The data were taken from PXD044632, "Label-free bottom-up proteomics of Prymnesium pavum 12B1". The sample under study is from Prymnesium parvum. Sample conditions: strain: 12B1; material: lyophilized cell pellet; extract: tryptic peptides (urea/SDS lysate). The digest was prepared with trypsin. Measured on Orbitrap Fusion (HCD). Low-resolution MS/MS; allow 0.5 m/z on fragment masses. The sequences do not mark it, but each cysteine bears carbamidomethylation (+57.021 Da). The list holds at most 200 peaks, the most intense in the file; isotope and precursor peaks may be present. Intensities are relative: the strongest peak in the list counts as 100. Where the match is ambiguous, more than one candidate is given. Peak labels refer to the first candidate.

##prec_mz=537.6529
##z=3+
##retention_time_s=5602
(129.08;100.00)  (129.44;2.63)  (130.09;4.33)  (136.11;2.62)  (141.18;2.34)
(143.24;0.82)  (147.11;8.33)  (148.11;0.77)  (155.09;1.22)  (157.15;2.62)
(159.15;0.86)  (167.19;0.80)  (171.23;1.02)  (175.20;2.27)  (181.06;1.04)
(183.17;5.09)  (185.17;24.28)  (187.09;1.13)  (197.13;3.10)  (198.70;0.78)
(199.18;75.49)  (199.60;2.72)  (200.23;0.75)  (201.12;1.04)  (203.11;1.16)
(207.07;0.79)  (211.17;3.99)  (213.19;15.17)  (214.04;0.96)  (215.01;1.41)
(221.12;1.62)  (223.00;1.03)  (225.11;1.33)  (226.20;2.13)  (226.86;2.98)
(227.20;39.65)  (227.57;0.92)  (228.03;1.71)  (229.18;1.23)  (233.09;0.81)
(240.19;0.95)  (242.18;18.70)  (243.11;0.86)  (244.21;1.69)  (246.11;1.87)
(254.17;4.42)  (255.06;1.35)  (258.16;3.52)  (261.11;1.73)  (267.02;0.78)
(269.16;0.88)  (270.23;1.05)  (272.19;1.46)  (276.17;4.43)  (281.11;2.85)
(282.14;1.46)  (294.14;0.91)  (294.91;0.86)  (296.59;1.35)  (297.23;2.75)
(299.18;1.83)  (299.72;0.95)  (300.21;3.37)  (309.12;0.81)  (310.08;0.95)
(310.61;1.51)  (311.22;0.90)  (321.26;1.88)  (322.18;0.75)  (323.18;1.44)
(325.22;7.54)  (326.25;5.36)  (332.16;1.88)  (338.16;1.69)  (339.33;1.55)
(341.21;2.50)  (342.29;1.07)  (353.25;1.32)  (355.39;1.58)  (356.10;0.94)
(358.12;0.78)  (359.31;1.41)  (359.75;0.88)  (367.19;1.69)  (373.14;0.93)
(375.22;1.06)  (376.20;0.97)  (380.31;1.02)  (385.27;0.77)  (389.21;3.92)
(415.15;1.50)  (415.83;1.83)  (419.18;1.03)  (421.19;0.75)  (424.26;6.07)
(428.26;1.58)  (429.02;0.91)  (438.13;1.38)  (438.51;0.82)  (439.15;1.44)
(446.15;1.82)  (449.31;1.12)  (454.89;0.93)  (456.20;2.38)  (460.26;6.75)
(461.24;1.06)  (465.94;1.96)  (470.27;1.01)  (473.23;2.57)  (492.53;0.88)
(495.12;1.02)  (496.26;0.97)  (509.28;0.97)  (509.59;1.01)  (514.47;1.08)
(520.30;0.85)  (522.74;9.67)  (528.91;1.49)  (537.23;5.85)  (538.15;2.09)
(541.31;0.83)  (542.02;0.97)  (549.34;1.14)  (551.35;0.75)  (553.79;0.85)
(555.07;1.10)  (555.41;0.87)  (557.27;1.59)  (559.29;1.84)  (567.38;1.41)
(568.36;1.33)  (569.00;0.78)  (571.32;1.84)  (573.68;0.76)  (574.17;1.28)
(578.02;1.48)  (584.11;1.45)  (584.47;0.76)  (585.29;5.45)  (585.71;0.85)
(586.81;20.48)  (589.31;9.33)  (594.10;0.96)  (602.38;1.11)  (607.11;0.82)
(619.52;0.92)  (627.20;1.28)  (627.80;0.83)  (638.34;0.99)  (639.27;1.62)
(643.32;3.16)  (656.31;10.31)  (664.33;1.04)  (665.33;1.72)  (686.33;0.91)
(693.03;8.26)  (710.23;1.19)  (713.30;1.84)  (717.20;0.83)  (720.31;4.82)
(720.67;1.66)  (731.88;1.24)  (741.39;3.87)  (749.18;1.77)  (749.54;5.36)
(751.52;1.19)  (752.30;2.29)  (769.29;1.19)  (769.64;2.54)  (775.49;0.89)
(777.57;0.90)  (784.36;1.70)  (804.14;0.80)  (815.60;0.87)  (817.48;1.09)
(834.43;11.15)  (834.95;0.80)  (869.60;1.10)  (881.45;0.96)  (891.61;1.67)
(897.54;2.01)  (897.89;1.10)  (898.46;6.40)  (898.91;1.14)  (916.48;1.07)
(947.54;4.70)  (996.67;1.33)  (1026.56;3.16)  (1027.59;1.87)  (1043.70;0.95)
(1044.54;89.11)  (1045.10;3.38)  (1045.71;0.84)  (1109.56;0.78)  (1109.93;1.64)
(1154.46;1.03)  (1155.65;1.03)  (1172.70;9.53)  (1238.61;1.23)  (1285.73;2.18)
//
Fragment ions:
| m/z | ion |
|---|---|
| 147.11 | y1 |
| 276.17 | y2 |
| 389.21 | y3 |
| 460.26 | y4 |
| 589.31 | y5 |
| 720.31 | y6 |
| 834.43 | y7 |
| 947.54 | y8 |
| 1044.54 | y9 |
| 522.74 | y9^2+ |
| 1172.70 | y10 |
| 586.81 | y10^2+ |
| 1285.73 | y11 |
| 643.32 | y11^2+ |
| 693.03 | y12^2+ |
| 227.20 | b2 |
| 326.25 | b3 |
| 129.08 | y1-H2O |
| 258.16 | y2-H2O |
| 1026.56 | y9-H2O |
| 199.18 | a2 |
| 461.24 | y4 iso1 |
| 1027.59 | y9-H2O iso1 |
Proposed peptide: LLVLKPLNMEALEK
Probability correct: 0.99
Modified residues: none | Chemical formula: C74H131N17O20S | Monoisotopic mass: 1609.9477 Da | Mass error: -6.7 ppm | Matched intensity: 55% | Bond coverage: 12 of 13 | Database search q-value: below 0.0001 | Order not fixed by the main ion series: none